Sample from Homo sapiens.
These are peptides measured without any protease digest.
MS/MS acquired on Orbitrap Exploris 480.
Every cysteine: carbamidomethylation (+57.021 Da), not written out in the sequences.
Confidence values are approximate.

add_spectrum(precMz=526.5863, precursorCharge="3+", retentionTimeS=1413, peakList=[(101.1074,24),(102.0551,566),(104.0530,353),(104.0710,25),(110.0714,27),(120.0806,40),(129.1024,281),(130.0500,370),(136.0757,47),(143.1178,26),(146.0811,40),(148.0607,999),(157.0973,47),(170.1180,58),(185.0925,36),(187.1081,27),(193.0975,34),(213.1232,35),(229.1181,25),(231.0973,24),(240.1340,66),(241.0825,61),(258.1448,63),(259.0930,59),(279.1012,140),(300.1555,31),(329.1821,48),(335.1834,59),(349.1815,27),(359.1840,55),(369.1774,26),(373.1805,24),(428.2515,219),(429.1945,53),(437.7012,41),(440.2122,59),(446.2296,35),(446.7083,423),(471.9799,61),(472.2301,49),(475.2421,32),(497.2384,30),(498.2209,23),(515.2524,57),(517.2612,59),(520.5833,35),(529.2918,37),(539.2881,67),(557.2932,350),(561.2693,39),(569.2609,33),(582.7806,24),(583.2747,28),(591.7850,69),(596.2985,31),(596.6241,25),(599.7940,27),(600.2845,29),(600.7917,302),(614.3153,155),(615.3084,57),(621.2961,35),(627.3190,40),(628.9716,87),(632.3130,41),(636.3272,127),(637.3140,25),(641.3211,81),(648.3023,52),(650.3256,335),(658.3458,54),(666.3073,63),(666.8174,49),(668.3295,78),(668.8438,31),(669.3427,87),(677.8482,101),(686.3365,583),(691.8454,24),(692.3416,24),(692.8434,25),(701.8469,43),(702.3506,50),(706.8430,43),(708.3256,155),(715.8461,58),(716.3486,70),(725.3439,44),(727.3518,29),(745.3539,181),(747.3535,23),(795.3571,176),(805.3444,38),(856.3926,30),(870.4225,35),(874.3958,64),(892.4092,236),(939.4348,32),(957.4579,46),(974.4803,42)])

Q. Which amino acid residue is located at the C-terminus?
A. Glutamate, E.

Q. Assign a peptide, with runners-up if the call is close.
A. KEAVEEPSSKDVME, 0.99

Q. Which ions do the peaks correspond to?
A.
* 148.0607 = y(1)
* 686.3365 = b(6)
* 102.0551 = imm. E
* 446.7083 = y(8)++
* 130.0500 = y(1)-H2O
* 104.0530 = imm. M
* 557.2932 = b(5)
* 650.3256 = b(12)++
* 600.7917 = b(11)++
* 892.4092 = y(8)
* 428.2515 = b(4)
* 795.3571 = y(7)
* 614.3153 = PSSKDV internal
* 708.3256 = y(6)
* 279.1012 = y(2)
* 641.3211 = b(12)-H2O++
* 668.3295 = b(6)-H2O
* 716.3486 = b(13)++ 13C
* 591.7850 = b(11)-H2O++
* 539.2881 = b(5)-H2O
* 240.1340 = b(2)-H2O
* 874.3958 = y(8)-H2O
* 258.1448 = b(2)
* 241.0825 = EE-H2O internal
* 259.0930 = EE internal
* 715.8461 = b(13)++
* 658.3458 = a(6)
* 329.1821 = b(3)
* 157.0973 = PS-CO internal
* 957.4579 = b(9)
* 706.8430 = b(13)-H2O++
* 437.7012 = y(8)-H2O++
* 185.0925 = PS internal
* 520.5833 = precursor-H2O+++
* 621.2961 = y(5)
* 870.4225 = b(8)
* 939.4348 = b(9)-H2O
* 300.1555 = EAV internal
* 229.1181 = VE internal
* 231.0973 = EE-CO internal
* 101.1074 = a(1)

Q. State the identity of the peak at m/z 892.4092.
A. Ion y(8) is the peak at m/z 892.4092: the last 8 residues (PSSKDVME), charge 1+.

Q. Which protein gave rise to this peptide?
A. Chromogranin-A (CHGA, P10645), residues 118 to 131.

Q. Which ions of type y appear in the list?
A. y1, y2, y5, y6, y7 and y8.